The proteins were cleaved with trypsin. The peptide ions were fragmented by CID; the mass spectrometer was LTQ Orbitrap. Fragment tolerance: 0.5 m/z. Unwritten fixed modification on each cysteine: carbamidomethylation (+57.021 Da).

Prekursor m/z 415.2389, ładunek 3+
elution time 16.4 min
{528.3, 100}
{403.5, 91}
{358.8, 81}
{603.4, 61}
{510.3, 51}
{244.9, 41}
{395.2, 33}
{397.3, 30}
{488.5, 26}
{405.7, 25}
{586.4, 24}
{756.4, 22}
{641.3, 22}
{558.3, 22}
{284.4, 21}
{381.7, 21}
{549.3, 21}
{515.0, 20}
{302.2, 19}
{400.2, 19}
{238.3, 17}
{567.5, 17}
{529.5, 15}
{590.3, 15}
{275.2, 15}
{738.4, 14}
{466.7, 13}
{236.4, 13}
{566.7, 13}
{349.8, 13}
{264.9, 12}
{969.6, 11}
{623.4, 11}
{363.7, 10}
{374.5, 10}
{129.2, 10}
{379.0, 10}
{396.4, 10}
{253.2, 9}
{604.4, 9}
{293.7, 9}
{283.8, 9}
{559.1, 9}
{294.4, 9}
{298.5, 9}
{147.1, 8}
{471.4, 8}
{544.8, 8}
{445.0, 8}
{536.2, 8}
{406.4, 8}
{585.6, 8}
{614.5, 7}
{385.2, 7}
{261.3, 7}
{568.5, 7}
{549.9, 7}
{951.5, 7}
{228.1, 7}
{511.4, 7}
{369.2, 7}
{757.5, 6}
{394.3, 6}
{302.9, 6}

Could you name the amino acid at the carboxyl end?
K, lysine.

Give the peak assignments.
147.1 y1 | 244.9 y4^2 | 264.9 b5^2 | 275.2 y2 | 302.2 b3 | 358.8 y6^2 | 379.0 b7^2 | 397.3 b4-H2O | 488.5 y4 | 510.3 b5-H2O | 511.4 b5-H2O M+1 | 528.3 b5 | 529.5 y9^2 | 558.3 y10^2 | 738.4 b7-H2O | 756.4 b7 | 757.5 b7 M+1 | 951.5 b9-H2O | 969.6 b9

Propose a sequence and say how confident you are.
EGDLIVEVNKK
Match confidence: 90%

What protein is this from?
Membrane-associated guanylate kinase, WW and PDZ domain-containing protein 1 (Magi1, Q6RHR9), residues 674 to 684.